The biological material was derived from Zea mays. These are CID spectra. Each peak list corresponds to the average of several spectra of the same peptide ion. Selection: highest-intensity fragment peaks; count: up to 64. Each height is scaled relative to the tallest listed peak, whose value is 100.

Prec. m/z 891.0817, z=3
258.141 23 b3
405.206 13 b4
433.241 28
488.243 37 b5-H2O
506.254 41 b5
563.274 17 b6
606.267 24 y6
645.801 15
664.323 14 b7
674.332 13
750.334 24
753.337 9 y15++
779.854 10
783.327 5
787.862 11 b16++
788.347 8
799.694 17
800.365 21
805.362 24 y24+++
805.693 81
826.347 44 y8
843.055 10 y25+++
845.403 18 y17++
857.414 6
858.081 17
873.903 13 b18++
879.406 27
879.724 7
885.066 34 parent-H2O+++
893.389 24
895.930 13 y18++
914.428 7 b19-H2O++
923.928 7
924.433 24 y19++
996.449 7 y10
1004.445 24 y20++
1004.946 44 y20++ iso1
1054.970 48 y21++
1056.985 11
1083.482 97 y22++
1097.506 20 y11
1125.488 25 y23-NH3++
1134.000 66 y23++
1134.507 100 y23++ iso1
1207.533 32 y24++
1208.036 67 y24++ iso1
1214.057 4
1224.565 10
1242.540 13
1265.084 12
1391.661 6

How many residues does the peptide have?
Residue count: 27.

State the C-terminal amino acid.
K, lysine.

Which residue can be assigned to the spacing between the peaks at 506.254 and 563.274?
The gap comes to 57.020. The residue that fits is glycine (G), residue mass 57.021.

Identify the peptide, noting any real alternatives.
SGIFTGTC(+57.02)GTALDHGVTAVGYGTEN(+0.98)GK
Confidence in the match: near certain